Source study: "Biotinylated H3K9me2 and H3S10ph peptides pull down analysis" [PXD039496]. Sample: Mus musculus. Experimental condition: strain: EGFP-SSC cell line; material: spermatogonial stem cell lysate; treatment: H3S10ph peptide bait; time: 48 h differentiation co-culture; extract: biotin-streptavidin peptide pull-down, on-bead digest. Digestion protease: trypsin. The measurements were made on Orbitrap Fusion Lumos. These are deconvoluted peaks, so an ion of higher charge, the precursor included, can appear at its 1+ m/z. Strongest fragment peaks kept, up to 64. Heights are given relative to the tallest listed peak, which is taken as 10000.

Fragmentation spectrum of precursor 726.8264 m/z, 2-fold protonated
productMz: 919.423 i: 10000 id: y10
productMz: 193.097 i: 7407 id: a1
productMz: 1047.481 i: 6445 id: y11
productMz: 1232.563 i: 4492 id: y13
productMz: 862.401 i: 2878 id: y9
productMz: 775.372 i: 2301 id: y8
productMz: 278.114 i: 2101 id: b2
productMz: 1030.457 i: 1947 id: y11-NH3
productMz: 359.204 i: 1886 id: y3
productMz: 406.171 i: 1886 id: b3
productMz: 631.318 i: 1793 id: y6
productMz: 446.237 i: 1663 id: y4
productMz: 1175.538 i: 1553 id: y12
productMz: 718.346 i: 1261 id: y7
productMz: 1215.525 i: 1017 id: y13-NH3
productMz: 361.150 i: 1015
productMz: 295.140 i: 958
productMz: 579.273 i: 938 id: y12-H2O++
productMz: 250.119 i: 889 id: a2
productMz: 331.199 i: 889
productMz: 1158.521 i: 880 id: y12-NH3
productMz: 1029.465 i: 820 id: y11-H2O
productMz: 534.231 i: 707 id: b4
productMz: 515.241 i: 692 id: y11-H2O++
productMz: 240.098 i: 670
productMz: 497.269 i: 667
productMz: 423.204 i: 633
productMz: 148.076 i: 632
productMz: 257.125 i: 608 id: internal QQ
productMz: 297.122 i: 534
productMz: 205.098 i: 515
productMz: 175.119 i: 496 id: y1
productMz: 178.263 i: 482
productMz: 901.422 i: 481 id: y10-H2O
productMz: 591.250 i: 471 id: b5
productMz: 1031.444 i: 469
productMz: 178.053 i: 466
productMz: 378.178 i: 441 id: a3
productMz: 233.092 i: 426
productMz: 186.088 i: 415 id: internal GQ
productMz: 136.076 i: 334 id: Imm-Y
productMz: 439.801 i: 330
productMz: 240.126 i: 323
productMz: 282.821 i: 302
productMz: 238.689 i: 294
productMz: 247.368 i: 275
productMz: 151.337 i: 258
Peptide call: [Carbamidomethyl]-YGQQGSGSGQSPSR
Certainty: 0.85
Modifications: carbamidomethylation on the N-terminus
Formula: C57H89N21O24
Backbone bonds with an ion: 11 of 13
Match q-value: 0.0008
Protein's organism: Homo sapiens
Observed mass: 1451.638 Da
Stretches of unproven order: G9-Q10, P12-S13